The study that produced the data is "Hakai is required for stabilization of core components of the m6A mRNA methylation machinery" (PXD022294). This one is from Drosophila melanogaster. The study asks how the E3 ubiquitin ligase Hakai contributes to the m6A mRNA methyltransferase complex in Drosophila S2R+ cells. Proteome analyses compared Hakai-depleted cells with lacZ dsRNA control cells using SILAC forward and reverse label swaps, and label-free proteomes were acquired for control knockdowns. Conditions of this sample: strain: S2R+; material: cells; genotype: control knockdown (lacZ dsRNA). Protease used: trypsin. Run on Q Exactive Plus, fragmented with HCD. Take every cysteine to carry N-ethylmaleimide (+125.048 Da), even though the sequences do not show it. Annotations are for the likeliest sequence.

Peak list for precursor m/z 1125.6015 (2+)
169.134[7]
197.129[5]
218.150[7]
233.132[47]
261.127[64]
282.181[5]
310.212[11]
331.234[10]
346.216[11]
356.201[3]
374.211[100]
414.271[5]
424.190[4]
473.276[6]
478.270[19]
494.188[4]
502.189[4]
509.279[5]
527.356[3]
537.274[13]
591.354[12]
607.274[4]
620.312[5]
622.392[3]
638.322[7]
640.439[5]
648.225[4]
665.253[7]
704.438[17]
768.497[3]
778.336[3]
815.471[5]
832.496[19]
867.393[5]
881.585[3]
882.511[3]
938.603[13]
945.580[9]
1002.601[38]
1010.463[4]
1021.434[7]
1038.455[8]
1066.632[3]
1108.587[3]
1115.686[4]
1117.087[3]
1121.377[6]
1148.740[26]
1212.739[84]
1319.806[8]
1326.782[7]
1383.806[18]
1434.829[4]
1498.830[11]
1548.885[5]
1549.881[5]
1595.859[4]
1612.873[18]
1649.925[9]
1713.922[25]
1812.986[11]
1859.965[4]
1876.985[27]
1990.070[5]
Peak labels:
- y2 +AK, 218.150
- y3 +L, 331.234
- y4 +M(+15.99), 478.270
- y5 +L, 591.354
- y6 +L, 704.438
- y7 +Q, 832.496
- y8 +L, 945.580
- y9 +G, 1002.601
- y10 +L, 1115.686
- y11 +P, 1212.739
- y12 +N, 1326.782
- y13 +G, 1383.806
- y14 +D, 1498.830
- y15 +N, 1612.873
- y16 +T, 1713.922
- y17 +Y, 1876.985
- y18 +I, 1990.070
- b2 +M(+15.99)I, 261.127
- b3 +I, 374.211
- b4 +Y, 537.274
- b5 +T, 638.322
- b7 +ND, 867.393
- b9 +GN, 1038.455
- y4-CH4SO, 414.271
- y5-CH4SO, 527.356
- y6-CH4SO, 640.439
- y7-CH4SO, 768.497
- y7-NH3, 815.471
- y8-CH4SO, 881.585
- y9-CH4SO, 938.603
- y11-CH4SO, 1148.740
- y13-CH4SO, 1319.806
- y14-CH4SO, 1434.829
- y15-CH4SO, 1548.885
- y15-NH3, 1595.859
- y16-CH4SO, 1649.925
- y17-CH4SO, 1812.986
- y17-NH3, 1859.965
- b2-CH4SO, 197.129
- b3-CH4SO, 310.212
- b3-H2O, 356.201
- b4-CH4SO, 473.276
- b5-H2O, 620.312
- b9-NH3, 1021.434
- a2, 233.132
- a3, 346.216
- a4, 509.279
- a9, 1010.463
- prec-NH3++, 1117.087
- int YTND, 494.188
- int PLGLQL, 622.392
- y15-CH4SO M+1, 1549.881
Candidate: M(+15.99)IIYTNDGNPLGLQLLM(+15.99)LAK
Certainty: confident
Modifications: oxidation on M1 and oxidation on M17
Calculated monoisotopic mass: 2249.1800 Da
Intensity explained: 93%
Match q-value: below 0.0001
Protein: Methionine--tRNA ligase, cytoplasmic (MetRS, A1ZBE9)
Position in protein: 1-20
Neutral mass: 2249.188 Da
Residues the ladder does not order: M1-I2, A19-K20